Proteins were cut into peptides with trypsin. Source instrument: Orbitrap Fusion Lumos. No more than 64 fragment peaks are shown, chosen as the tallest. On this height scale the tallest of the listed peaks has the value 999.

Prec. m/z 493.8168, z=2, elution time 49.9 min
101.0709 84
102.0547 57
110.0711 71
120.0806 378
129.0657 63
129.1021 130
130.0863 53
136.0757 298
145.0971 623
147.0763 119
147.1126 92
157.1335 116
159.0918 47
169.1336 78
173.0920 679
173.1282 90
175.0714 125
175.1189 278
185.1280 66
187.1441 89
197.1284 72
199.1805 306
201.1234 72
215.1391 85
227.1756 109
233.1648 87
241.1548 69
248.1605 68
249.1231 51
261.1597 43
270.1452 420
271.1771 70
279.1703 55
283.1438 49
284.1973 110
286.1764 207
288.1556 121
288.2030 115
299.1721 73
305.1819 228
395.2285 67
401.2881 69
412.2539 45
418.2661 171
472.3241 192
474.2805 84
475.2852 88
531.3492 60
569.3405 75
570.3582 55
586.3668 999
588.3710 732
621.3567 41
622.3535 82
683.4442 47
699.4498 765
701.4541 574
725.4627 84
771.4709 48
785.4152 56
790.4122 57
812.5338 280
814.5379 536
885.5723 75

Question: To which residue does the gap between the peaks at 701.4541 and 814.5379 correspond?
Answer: The gap is 113.0838, which matches leucine or isoleucine (L/I), residue mass 113.0841.

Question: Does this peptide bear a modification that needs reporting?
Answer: No reportable modification.

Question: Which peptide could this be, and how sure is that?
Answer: TALLGLLGTK
Reliability: 0.99
Next best: none

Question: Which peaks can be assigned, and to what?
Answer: 147.1126 -> y1; 248.1605 -> y2; 305.1819 -> y3; 418.2661 -> y4; 531.3492 -> y5; 588.3710 -> y6; 701.4541 -> y7; 814.5379 -> y8; 885.5723 -> y9; 173.0920 -> b2; 286.1764 -> b3; 129.1021 -> y1-H2O; 130.0863 -> y1-NH3; 288.1556 -> y3-NH3; 570.3582 -> y6-H2O; 683.4442 -> y7-H2O; 145.0971 -> a2; 284.1973 -> int LLG
Looks chimeric with: SSLINALIR, 2+, precursor 493.80. Ions: 175.0714 -> b2; 175.1189 -> y1; 288.2030 -> y2; 401.2881 -> y3; 472.3241 -> y4; 586.3668 -> y5; 699.4498 -> y6; 812.5338 -> y7